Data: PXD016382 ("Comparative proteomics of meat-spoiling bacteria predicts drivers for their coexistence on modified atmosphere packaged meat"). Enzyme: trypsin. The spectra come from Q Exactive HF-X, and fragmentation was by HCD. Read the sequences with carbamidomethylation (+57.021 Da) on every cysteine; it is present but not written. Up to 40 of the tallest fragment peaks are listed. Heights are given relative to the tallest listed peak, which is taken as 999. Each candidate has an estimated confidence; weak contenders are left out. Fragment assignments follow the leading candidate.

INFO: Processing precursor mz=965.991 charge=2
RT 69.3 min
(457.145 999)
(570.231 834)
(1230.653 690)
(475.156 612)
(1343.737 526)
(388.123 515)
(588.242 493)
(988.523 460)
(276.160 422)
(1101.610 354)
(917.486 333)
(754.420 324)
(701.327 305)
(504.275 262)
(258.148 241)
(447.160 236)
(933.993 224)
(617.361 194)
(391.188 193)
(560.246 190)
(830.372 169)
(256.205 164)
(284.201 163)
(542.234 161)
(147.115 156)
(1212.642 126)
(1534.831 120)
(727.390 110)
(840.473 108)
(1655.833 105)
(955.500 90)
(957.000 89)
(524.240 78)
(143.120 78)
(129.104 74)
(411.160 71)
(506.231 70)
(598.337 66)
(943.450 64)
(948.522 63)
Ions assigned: 147.115 = y1 +K | 276.160 = y2 +E | 391.188 = y3 +D | 504.275 = y4 +L | 617.361 = y5 +I | 754.420 = y6 +H | 917.486 = y7 +Y | 988.523 = y8 +A | 1101.610 = y9 +L | 1230.653 = y10 +E | 1343.737 = y11 +I | 388.123 = b3 +[Gln->pyro-Glu]-QEM[Oxidation] | 475.156 = b4 +S | 588.242 = b5 +L | 701.327 = b6 +I | 830.372 = b7 +E | 943.450 = b8 +L | 1655.833 = b14 | 129.104 = y1-H2O | 258.148 = y2-H2O | 1212.642 = y10-H2O | 411.160 = b4-CH4SO | 457.145 = b4-H2O | 524.240 = b5-CH4SO | 570.231 = b5-H2O | 447.160 = a4 | 560.246 = a5 | 933.993 = precursor-CH4SO++
Match: [Gln->pyro-Glu]-QEM[Oxidation]SLIELAYHILDEK (0.99)
Modified residues: cyclisation to pyroglutamate on the N-terminus and oxidation on M3
Elemental formula: C86H135N19O29S
Calculated mass: 1929.9394 Da
Intensity explained: 88%
Bond coverage: 13 of 15
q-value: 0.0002
Protein match: Probable DNA-directed RNA polymerase subunit delta (rpoE, A0A1D2LST6)
Protein positions: 12-27